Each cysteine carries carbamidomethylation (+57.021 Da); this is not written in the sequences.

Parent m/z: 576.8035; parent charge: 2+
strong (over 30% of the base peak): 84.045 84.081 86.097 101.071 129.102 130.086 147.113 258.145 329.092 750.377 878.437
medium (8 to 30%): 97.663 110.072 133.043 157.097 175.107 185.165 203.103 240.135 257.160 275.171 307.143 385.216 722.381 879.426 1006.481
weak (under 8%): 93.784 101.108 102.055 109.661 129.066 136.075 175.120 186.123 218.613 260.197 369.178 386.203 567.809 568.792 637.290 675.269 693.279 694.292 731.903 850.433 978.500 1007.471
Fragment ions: imm(Q-NH3) (84.045); imm(K-NH3) (84.081); imm(L/I) (86.097); imm(Q) (101.071); imm(K) (101.108); y1-H2O (129.102); y1-NH3 (130.086); imm(Y) (136.075); y1 (147.113); a2 (175.107); b2 (203.103); y2-H2O (257.160); y2-NH3 (258.145); y2 (275.171); y3-H2O (385.216); y3-NH3 (386.203); b5 (637.290); a6 (722.381); b6 (750.377); b7 (878.437); a8 (978.500); b8 (1006.481)
Top candidate: TTDRYIQQK [99%]
Calculated mass: 1151.5935 Da | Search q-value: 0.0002 | Protein: Metastasis-associated protein MTA2 (MTA2, O94776) | Location: 312-320 | Order taken from the database: D3-Y5

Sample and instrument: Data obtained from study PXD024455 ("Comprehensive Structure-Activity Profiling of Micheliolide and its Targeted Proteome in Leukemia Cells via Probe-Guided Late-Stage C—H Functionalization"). Biological source: Homo sapiens. The sample: strain: M9-ENL1; material: cell lysate; extract: neutravidin pull-down with biotinylated micheliolide probe. The proteins underwent trypsin digestion. Measured on Q Exactive Plus (HCD).